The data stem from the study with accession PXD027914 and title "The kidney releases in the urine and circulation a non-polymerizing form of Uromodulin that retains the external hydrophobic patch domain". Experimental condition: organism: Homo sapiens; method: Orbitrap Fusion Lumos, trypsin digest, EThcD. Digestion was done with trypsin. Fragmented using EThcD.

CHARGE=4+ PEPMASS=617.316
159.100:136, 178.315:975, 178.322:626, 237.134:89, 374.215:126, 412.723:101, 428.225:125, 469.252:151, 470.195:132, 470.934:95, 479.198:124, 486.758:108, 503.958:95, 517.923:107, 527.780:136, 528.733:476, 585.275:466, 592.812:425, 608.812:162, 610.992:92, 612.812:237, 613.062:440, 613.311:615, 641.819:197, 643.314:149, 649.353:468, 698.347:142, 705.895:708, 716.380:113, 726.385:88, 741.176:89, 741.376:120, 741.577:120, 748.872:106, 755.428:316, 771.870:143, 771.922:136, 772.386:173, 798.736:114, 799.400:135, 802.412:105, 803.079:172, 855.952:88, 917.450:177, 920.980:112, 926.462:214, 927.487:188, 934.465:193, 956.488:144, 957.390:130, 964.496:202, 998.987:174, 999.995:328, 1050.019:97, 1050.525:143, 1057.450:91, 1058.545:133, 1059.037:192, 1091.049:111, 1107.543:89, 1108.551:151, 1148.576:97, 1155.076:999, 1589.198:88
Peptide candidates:
1) HVNTSSDSEVLLNVFAHELAQR, very high
Calculated mass: 2465.2299 Da | Explained intensity: 66% | Bonds covered: 16 of 21 | Observed mass: 2465.235 Da
Ion assignments:
159.100:136 z1, 178.315:975 ?, 178.322:626 ?, 237.134:89 b2, 374.215:126 y3, 412.723:101 y7²⁺, 428.225:125 ?, 469.252:151 c4, 470.195:132 b9-H2O²⁺, 470.934:95 y12³⁺, 479.198:124 b9²⁺, 486.758:108 ?, 503.958:95 y13³⁺, 517.923:107 ?, 527.780:136 z9²⁺, 528.733:476 b10²⁺, 585.275:466 b11²⁺, 592.812:425 y10²⁺, 608.812:162 ?, 610.992:92 ?, 612.812:237 parent-H2O⁴⁺, 613.062:440 parent-NH3⁴⁺, 613.311:615 parent-NH3⁴⁺ M+1, 641.819:197 b12²⁺, 643.314:149 c6, 649.353:468 y11²⁺, 698.347:142 b19³⁺, 705.895:708 y12²⁺, 716.380:113 ?, 726.385:88 ?, 741.176:89 ?, 741.376:120 ?, 741.577:120 ?, 748.872:106 ?, 755.428:316 y13²⁺, 771.870:143 ?, 771.922:136 ?, 772.386:173 ?, 798.736:114 ?, 799.400:135 ?, 802.412:105 ?, 803.079:172 ?, 855.952:88 ?, 917.450:177 b17-NH3²⁺, 920.980:112 y16²⁺, 926.462:214 ?, 927.487:188 ?, 934.465:193 c17²⁺, 956.488:144 z17²⁺, 957.390:130 b9, 964.496:202 y17²⁺, 998.987:174 c18²⁺, 999.995:328 z18²⁺, 1050.019:97 y19-NH3²⁺, 1050.525:143 z19²⁺, 1057.450:91 ?, 1058.545:133 y19²⁺, 1059.037:192 y19²⁺ M+1, 1091.049:111 c20²⁺, 1107.543:89 z20²⁺, 1108.551:151 ?, 1148.576:97 ?, 1155.076:999 c21²⁺, 1589.198:88 ?